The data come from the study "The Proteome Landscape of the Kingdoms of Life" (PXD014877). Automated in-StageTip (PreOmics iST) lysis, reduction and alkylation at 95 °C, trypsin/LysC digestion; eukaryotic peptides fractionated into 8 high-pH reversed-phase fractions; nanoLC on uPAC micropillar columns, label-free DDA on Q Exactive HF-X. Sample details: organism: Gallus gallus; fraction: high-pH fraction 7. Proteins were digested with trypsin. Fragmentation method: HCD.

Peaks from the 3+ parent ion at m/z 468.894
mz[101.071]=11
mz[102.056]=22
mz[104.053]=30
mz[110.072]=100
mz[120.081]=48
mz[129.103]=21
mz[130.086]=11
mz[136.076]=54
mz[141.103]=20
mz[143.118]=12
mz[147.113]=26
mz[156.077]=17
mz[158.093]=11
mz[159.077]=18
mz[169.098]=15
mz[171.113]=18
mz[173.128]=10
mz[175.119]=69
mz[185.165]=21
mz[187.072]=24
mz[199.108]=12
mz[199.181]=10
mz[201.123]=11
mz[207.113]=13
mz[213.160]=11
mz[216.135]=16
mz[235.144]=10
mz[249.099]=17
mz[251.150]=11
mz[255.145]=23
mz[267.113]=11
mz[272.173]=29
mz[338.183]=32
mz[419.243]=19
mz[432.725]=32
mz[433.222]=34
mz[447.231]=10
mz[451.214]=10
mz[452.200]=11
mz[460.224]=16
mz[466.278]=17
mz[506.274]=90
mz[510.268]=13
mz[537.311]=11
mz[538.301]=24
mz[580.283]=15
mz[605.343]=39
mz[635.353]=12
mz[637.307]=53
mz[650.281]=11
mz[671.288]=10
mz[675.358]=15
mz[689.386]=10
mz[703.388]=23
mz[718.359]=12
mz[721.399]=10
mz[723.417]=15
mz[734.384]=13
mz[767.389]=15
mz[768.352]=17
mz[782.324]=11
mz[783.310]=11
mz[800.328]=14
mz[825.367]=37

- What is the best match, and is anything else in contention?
  QHYNAGEVSFPR
Posterior probability: 99%

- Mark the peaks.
  y1 = 175.12; y2 = 272.17; y3 = 419.24; y4 = 506.27; y5 = 605.34; y6 = 734.38; b6 = 671.29; b7 = 800.33; y1-NH3 = 158.09; y2-NH3 = 255.15; b2-NH3 = 249.10; b7-H2O = 782.32; b7-NH3 = 783.31; a1 = 101.07; internal-GE-CO = 159.08; internal-GE = 187.07; imm. E = 102.06; imm. H = 110.07; imm. F = 120.08; imm. Y = 136.08

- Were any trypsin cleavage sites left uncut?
  Zero missed sites.